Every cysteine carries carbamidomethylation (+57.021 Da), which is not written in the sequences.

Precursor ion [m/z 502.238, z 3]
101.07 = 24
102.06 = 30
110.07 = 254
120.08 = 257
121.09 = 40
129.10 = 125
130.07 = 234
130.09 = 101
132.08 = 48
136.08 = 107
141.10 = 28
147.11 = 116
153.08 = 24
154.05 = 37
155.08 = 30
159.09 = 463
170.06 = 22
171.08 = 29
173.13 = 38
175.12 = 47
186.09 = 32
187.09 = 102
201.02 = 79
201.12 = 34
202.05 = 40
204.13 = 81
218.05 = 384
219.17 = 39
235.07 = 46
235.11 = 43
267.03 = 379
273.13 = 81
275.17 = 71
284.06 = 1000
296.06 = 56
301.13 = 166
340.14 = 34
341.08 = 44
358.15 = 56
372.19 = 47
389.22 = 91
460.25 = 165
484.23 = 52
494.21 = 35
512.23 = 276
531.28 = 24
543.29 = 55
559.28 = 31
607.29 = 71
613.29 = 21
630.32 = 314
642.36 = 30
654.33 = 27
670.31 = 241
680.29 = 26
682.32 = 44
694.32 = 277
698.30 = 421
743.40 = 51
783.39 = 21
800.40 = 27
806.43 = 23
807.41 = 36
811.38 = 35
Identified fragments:
147.11 → y1+ +K
204.13 → y2+ +G
275.17 → y3+ +A
389.22 → y4+ +N
460.25 → y5+ +A
607.29 → y6+ +M(+15.99)
694.32 → y7+ +S
807.41 → y8+ +L
301.13 → b2+ +HY
358.15 → b3+ +G
512.23 → b5+ +PG
698.30 → b6+ +W
811.38 → b7+ +L
129.10 → y1-H2O+
130.09 → y1-NH3+
372.19 → y4-NH3+
543.29 → y6-CH4SO+
630.32 → y7-CH4SO+
743.40 → y8-CH4SO+
340.14 → b3-H2O+
494.21 → b5-H2O+
680.29 → b6-H2O+
273.13 → a2+
484.23 → a5+
670.31 → a6+
155.08 → internal GP
173.13 → internal LS-CO
186.09 → internal AN
201.12 → internal LS
235.07 → internal SM(+15.99)
110.07 → H immonium
136.08 → Y immonium
159.09 → W immonium
Sequence: HYGPGWLSM(+15.99)ANAGK
Certainty: 99%
Modifications: oxidation on M9
Theoretical neutral mass: 1503.6929 Da
Explained intensity: 55%
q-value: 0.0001
Species: Danio rerio
Observed mass: 1503.692 Da
Residues the ladder does not order: H1-Y2, P4-G5

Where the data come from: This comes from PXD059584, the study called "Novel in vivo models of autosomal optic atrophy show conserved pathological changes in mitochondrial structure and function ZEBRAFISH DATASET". Source organism: Danio rerio. Protease: trypsin. Acquisition instrument: Q Exactive. Charge deconvolution was applied to those fragments whose charge was readable.